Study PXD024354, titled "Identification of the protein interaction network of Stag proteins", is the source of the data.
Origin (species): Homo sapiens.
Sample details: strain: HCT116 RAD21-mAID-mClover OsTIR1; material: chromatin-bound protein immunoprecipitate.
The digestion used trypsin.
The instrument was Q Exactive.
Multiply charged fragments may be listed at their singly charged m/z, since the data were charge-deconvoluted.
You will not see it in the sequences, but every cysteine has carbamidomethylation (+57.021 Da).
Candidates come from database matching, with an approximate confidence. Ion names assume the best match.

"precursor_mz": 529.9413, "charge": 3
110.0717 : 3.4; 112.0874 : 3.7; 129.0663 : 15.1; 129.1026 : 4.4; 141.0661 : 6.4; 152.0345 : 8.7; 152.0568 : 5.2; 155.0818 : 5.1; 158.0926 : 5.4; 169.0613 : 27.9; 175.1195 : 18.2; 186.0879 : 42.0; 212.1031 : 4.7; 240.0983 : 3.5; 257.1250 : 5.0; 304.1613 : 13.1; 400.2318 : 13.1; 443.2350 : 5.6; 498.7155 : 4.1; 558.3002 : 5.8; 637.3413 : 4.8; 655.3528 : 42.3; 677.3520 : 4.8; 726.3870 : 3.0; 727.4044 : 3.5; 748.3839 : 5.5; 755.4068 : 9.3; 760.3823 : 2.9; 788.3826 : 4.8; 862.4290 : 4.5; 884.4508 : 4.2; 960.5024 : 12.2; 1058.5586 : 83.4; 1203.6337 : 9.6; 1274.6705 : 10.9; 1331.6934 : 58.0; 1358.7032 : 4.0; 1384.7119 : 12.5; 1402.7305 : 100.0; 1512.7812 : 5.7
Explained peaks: 175.1195 is y(1) | 400.2318 is y(4) | 558.3002 is y(6) | 655.3528 is y(7) | 726.3870 is y(8) | 960.5024 is y(10) | 1203.6337 is y(12) | 1274.6705 is y(13) | 1331.6934 is y(14) | 1402.7305 is y(15) | 186.0879 is b(2) | 257.1250 is b(3) | 862.4290 is b(9) | 637.3413 is y(7)-H2O | 1384.7119 is y(15)-H2O | 1512.7812 is y(16)-H2O | 169.0613 is b(2)-NH3 | 240.0983 is b(3)-NH3 | 158.0926 is a(2) | 129.0663 is internal AG | 155.0818 is internal PG | 110.0717 is H immonium | 112.0874 is R-NH3 immonium
Assignment: GQAGASRPHAPGTPAGR
Match probability: 99%
Other possibilities: n/a
Mods: none
Theoretical neutral mass: 1586.8026 Da
Source protein: Isoform 2 of ATP-dependent RNA helicase DDX54 (DDX54, Q8TDD1-2)
Location: 803-819
Order not fixed by the main ion series: G1-Q2, S6-R7, P8-H9, G12-T13, P14-G16